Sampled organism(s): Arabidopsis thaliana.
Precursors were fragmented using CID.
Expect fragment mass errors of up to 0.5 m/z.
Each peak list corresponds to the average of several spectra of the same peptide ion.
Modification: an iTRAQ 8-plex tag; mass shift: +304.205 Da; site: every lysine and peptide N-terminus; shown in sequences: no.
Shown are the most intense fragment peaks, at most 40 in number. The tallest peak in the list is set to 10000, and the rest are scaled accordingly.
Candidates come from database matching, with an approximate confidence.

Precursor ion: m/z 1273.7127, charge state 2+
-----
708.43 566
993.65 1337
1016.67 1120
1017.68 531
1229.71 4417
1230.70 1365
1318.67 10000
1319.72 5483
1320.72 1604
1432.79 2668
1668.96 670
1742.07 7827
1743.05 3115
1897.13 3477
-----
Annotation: [(1318.67, "y9"), (1319.72, "y9+i"), (1897.13, "y15"), (993.65, "y6"), (1016.67, "b7"), (1017.68, "b7+i")]
What it could be:
1) MVDGVPLVIPEVNPEAMK (toss-up)